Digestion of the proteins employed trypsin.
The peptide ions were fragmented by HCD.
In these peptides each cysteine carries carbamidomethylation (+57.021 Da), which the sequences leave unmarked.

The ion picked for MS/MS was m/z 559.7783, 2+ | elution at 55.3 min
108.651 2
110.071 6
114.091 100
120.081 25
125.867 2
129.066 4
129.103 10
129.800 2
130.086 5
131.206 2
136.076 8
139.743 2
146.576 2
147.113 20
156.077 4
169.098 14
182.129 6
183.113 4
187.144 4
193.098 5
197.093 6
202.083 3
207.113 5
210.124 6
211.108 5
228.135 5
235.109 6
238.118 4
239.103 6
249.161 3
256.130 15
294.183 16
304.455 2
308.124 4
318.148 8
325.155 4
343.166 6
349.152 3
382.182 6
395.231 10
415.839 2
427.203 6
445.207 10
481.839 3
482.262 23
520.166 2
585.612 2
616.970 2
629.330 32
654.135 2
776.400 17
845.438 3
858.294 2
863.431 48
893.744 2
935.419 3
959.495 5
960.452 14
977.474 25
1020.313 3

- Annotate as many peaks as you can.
  114.091 (a1) | 120.081 (imm. F) | 129.103 (y1-H2O) | 130.086 (y1-NH3) | 147.113 (y1) | 202.083 (int(NS)) | 207.113 (int(SF-CO)) | 228.135 (a2) | 235.109 (int(SF)) | 238.118 (b2-H2O) | 239.103 (b2-NH3) | 256.130 (b2) | 294.183 (y2) | 325.155 (b3-H2O) | 343.166 (b3) | 349.152 (int(NSF)) | 395.231 (y3) | 482.262 (y4) | 629.330 (y5) | 776.400 (y6) | 863.431 (y7) | 960.452 (y8-NH3) | 977.474 (y8)

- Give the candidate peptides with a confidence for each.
  [Acetyl]-VNSFFSTFK (very strong)

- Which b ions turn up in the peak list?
  b2 and b3.

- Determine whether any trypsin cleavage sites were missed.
  Count: 0.

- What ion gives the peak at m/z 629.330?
  The ion at m/z 629.330 is y5, corresponding to the last 5 residues (FSTFK), charge 1+.

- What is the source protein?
  Apolipoprotein A-IV (APOA4, P06727), residues 351 to 359.